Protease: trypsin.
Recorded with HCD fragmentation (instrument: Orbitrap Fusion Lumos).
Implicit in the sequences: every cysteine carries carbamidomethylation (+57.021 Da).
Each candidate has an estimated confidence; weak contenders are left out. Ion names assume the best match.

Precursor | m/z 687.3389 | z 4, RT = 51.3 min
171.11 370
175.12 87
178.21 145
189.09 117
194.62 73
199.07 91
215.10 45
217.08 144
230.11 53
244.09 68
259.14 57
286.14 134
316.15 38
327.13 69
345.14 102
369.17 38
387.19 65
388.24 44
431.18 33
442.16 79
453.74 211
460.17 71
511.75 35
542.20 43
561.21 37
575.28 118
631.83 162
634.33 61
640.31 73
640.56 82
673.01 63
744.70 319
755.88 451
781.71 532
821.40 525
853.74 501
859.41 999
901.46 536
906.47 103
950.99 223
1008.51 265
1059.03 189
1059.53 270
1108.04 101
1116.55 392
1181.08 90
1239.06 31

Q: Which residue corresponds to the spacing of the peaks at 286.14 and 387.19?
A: Observed difference: 101.05. Matching residue: threonine (T). Residue mass: 101.05.

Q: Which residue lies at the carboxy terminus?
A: The residue is arginine (R).

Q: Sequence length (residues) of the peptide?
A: It contains 24 residues.

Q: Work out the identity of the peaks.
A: 175.12 is y1, 388.24 is y3, 194.62 is y3++, 259.14 is y4++, 906.47 is y7, 453.74 is y7++, 575.28 is y10++, 631.83 is y11++, 755.88 is y13++, 901.46 is y15++, 950.99 is y16++, 634.33 is y16+++, 1008.51 is y17++, 1059.03 is y18++, 1116.55 is y19++, 744.70 is y19+++, 859.41 is y22+++, 171.11 is b2, 286.14 is b3, 387.19 is b4, 1108.04 is y19-NH3++, 369.17 is b4-H2O, 189.09 is internal DT-CO, 199.07 is internal DT-H2O, 215.10 is internal VD, 217.08 is internal DT, 230.11 is internal TQ, 244.09 is internal QD, 316.15 is internal VDT, 327.13 is internal DTQ-H2O, 345.14 is internal DTQ, 431.18 is internal DTDV, 460.17 is internal DTQD, 1059.53 is y18++ 13C

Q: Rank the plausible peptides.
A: AVDTQDTDVYKTFIGADFIEEGRR
Confidence: high, 99%

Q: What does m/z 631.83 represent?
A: The peak at m/z 631.83 is the ion y11++, which here means the last 11 residues (IGADFIEEGRR), charge 2+.

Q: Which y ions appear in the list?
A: y1, y3, y4, y7, y10, y11, y13, y15, y16, y17, y18, y19 and y22.